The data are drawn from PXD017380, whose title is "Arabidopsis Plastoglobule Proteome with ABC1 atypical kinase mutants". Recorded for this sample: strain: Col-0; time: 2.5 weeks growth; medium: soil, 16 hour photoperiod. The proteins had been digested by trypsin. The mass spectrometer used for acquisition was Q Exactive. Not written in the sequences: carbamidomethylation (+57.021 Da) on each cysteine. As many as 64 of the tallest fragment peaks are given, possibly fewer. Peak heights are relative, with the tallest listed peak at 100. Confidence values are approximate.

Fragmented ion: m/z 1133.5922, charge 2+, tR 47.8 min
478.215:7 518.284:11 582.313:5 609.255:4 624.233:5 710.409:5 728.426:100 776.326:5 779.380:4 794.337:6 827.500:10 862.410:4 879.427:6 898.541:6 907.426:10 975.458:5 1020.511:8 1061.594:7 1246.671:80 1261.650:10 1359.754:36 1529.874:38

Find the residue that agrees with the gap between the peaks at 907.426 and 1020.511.
gap=113.085; residue=leucine or isoleucine (L/I); residue mass=113.084

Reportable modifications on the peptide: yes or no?
The answer is no.

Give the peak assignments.
* 518.284 = y4
* 728.426 = y6 +PI
* 827.500 = y7 +V
* 898.541 = y8 +A
* 1061.594 = y9 +Y
* 1246.671 = y11 +GQ
* 1359.754 = y12 +I
* 1529.874 = y14 +GL
* 478.215 = b4
* 609.255 = b5 +M
* 794.337 = b7 +QG
* 907.426 = b8 +L
* 1020.511 = b9 +I
* 710.409 = y6-18
* 776.326 = b7-18
* 879.427 = a8
* 582.313 = internal PILEE

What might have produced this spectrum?
LCGFMQGLIGQYAVPILEEK
Estimated probability: 0.99
Lower-ranked matches: -

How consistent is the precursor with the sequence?
theoretical_mz=1133.5842; error=+7.1 ppm.

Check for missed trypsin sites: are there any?
No missed cleavages.

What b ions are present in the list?
b4, b5, b7, b8 and b9.

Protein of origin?
Protein HIGH CHLOROPHYLL FLUORESCENCE PHENOTYPE 244, chloroplastic (HCF244, O65502), residues 222 to 241; the same sequence is also encoded elsewhere (other genes: 1).